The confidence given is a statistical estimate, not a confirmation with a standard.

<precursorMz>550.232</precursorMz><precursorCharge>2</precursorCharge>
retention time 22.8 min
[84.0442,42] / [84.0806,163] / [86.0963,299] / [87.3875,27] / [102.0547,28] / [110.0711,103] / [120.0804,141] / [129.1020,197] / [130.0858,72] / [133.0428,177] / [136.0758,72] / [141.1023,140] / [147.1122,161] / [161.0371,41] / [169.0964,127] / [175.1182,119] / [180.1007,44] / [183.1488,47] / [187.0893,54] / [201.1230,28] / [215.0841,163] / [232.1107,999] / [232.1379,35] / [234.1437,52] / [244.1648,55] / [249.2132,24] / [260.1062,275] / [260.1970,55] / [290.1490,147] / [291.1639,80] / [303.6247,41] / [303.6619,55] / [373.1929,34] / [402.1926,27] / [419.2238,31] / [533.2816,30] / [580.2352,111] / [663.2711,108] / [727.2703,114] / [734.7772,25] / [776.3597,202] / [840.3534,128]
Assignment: C[Carbamidomethyl]VIM[Oxidation]C[Carbamidomethyl]Q[Deamidated]GSK
Posterior probability: 0.99
Not ruled out: none in contention
Mods: carbamidomethylation on C1, oxidation on M4, carbamidomethylation on C5 and deamidation on Q6 | Chemical formula: C42H74N12O16S3 | Calculated mass: 1098.4508 Da | Matched intensity: 66% | Protein match: U5 small nuclear ribonucleoprotein 200 kDa helicase (SNRNP200, O75643) | Protein's organism: Homo sapiens | Measured neutral mass: 1098.449 Da | Stretches of unproven order: C1-V2, C5-Q6
Peak identities: 232.1107 a2 | 86.0963 imm(L/I) | 260.1062 b2 | 776.3597 y7-CH4SO | 129.1020 y1-H2O | 133.0428 a1 | 84.0806 imm(K-NH3) | 147.1122 y1 | 840.3534 y7 | 727.2703 y6 | 580.2352 y5 | 663.2711 y6-CH4SO | 291.1639 y3 | 130.0858 y1-NH3 | 234.1437 y2 | 373.1929 b3 | 402.1926 y4-H2O

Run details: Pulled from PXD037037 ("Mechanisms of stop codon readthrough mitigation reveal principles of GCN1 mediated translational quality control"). The study covers Caenorhabditis elegans and Homo sapiens. The protease here was trypsin. Which instrument and fragmentation? Q Exactive HF and HCD.